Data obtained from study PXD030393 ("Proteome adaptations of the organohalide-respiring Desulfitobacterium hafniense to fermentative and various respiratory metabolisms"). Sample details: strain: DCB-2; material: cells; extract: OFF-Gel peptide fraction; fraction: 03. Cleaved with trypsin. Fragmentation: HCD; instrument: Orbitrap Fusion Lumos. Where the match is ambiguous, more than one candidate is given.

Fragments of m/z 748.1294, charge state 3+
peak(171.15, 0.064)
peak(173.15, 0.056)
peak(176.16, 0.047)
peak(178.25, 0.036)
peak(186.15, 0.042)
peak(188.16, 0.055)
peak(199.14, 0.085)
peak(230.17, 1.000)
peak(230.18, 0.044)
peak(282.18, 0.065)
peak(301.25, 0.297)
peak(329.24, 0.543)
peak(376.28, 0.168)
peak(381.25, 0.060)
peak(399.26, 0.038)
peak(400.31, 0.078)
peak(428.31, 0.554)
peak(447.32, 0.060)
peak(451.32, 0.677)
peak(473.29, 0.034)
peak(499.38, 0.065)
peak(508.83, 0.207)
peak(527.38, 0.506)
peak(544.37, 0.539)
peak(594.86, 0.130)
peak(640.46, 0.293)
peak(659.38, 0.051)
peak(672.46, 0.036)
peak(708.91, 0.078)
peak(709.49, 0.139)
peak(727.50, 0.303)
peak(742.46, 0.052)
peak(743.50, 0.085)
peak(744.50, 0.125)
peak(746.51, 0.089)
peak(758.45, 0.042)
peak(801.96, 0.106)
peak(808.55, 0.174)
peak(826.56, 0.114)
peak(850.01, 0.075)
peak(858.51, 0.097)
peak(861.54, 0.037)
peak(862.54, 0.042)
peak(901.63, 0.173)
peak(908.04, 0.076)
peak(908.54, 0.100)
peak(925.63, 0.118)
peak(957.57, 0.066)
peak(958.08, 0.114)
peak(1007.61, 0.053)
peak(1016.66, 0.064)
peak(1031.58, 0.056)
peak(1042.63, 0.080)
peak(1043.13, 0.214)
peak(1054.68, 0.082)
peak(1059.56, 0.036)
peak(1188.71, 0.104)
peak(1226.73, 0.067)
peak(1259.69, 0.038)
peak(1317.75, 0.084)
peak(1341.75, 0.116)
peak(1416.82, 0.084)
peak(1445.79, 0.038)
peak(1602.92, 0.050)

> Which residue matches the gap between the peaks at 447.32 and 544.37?
The distance between the peaks is 97.05, which fits the residue mass of proline (P), 97.05.

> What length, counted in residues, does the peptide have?
The peptide has 15 residues.

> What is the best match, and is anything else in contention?
[TMT6plex]-VVVLSVVEGDDK[TMT6plex]PAK[TMT6plex] (99%)

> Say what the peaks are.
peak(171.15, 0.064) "internal VV-CO"
peak(173.15, 0.056) "none"
peak(176.16, 0.047) "none"
peak(178.25, 0.036) "none"
peak(186.15, 0.042) "none"
peak(188.16, 0.055) "none"
peak(199.14, 0.085) "internal VV"
peak(230.17, 1.000) "intact tag"
peak(230.18, 0.044) "none"
peak(282.18, 0.065) "none"
peak(301.25, 0.297) "a1"
peak(329.24, 0.543) "b1"
peak(376.28, 0.168) "y1"
peak(381.25, 0.060) "none"
peak(399.26, 0.038) "internal VVLS"
peak(400.31, 0.078) "a2"
peak(428.31, 0.554) "b2"
peak(447.32, 0.060) "y2"
peak(451.32, 0.677) "y4^2"
peak(473.29, 0.034) "internal DK[TMT6plex]"
peak(499.38, 0.065) "a3"
peak(508.83, 0.207) "y5^2"
peak(527.38, 0.506) "b3"
peak(544.37, 0.539) "y3"
peak(594.86, 0.130) "y7^2"
peak(640.46, 0.293) "b4"
peak(659.38, 0.051) "y8^2"
peak(672.46, 0.036) "none"
peak(708.91, 0.078) "y9^2"
peak(709.49, 0.139) "b5-H2O"
peak(727.50, 0.303) "b5"
peak(742.46, 0.052) "p-NH3^3"
peak(743.50, 0.085) "none"
peak(744.50, 0.125) "none"
peak(746.51, 0.089) "none"
peak(758.45, 0.042) "y10^2"
peak(801.96, 0.106) "y11^2"
peak(808.55, 0.174) "b6-H2O"
peak(826.56, 0.114) "b6"
peak(850.01, 0.075) "b12^2"
peak(858.51, 0.097) "y12^2"
peak(861.54, 0.037) "none"
peak(862.54, 0.042) "none"
peak(901.63, 0.173) "y4"
peak(908.04, 0.076) "y13^2"
peak(908.54, 0.100) "y13^2+i"
peak(925.63, 0.118) "b7"
peak(957.57, 0.066) "y14^2"
peak(958.08, 0.114) "y14^2+i"
peak(1007.61, 0.053) "none"
peak(1016.66, 0.064) "y5"
peak(1031.58, 0.056) "none"
peak(1042.63, 0.080) "none"
peak(1043.13, 0.214) "none"
peak(1054.68, 0.082) "b8"
peak(1059.56, 0.036) "none"
peak(1188.71, 0.104) "y7"
peak(1226.73, 0.067) "b10"
peak(1259.69, 0.038) "none"
peak(1317.75, 0.084) "y8"
peak(1341.75, 0.116) "b11"
peak(1416.82, 0.084) "y9"
peak(1445.79, 0.038) "none"
peak(1602.92, 0.050) "y11"

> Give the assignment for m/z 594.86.
The peak at m/z 594.86 is the ion y7^2, which here means the last 7 residues (GDDKPAK), charge 2+.

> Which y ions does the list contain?
y1, y2, y3, y4, y5, y7, y8, y9, y10, y11, y12, y13 and y14.

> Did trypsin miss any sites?
No site was missed.

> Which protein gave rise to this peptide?
Hydrogenase accessory protein HypB (Dhaf_4943, B8G0K0), residues 139 to 153.